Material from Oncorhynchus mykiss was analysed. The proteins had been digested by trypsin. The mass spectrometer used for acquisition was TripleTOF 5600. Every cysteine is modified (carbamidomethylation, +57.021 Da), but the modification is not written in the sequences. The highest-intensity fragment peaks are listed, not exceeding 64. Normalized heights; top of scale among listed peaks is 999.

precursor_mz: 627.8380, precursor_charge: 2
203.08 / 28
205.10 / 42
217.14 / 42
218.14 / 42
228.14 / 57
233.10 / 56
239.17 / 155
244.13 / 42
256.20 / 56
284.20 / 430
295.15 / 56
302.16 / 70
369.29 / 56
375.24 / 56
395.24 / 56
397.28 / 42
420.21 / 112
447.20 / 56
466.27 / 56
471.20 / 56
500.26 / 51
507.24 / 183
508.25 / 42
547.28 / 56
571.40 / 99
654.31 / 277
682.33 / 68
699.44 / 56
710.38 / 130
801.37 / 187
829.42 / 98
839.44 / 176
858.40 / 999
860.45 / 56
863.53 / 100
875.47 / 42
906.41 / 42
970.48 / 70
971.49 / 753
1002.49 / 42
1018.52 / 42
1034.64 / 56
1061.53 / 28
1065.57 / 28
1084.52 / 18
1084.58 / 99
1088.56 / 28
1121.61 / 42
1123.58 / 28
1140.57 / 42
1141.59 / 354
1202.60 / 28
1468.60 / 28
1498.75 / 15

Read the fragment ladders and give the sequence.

Neutral mass 1253.661 Da (precursor m/z 627.8380, 2+).

Take water plus a proton (19.018) as the start and read the y series from the C-terminus:
y? 420.21: +401.19 = unidentified residues
y? 507.24: +87.03 = S
y? 654.31: +147.07 = F
y? 801.37: +147.06 = F
y? 858.40: +57.03 = G
y? 971.49: +113.09 = L/I
y? 1084.58: +113.09 = L/I
y? 1141.59: +57.01 = G
Last y ion to MH+: 113.08 = L/I

b series, read from the N-terminus, beginning at a proton (1.007):
b? 284.20: +283.19 = unidentified residues
b? 397.28: +113.08 = L/I

These steps get as far as LGLLGFFS{401.19}, leaving the gaps open. Read L as L or I.

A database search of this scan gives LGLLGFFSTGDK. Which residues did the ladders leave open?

- TGDK: calculated 401.191, observed 401.19
Calculated mass 1253.666 Da; observed 1253.661 Da.

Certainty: confident
Fragment matches: internal GF at 205.10, y(2)-H2O at 244.13, a(3) at 256.20, b(3) at 284.20, b(4) at 397.28, y(4) at 420.21, y(5) at 507.24, y(6) at 654.31, y(7) at 801.37, y(8) at 858.40, y(9) at 971.49, y(10) at 1084.58, y(11)-H2O at 1123.58, y(11) at 1141.59